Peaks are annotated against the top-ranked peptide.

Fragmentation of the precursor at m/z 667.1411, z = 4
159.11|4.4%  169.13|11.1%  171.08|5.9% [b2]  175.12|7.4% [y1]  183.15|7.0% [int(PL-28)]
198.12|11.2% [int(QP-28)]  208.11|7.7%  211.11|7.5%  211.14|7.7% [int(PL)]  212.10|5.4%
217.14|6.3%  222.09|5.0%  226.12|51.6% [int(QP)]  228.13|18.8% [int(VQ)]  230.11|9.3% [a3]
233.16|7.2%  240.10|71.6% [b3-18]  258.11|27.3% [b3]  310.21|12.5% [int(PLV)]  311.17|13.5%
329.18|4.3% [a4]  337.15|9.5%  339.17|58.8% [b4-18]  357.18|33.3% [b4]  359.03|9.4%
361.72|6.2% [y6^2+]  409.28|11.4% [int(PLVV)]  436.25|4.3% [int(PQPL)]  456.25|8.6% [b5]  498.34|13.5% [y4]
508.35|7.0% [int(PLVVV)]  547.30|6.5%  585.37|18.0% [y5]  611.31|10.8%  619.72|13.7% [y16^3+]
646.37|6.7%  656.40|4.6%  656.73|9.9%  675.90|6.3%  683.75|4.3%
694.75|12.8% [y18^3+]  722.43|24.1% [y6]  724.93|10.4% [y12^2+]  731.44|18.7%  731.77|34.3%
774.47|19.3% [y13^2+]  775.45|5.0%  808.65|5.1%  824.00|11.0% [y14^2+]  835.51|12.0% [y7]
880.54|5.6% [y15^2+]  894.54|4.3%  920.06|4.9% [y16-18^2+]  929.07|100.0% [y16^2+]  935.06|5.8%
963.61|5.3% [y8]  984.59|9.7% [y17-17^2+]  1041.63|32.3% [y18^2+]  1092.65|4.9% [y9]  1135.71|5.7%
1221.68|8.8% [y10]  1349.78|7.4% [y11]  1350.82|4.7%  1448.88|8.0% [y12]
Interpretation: [Formyl]-AASVVQPQPLVVVKEEKIHSPIIR
Certainty: highly likely
Alternative assignments: none in contention
Formula: C121H205N33O34
Calculated mass: 2664.5327 Da
Error: +1.0 ppm
Share of listed intensity explained: 76%
Bonds covered: 19 of 23
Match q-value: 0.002

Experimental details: The origin of the sample is Homo sapiens. Digestion enzyme: trypsin. Measured on Orbitrap Fusion Lumos (HCD).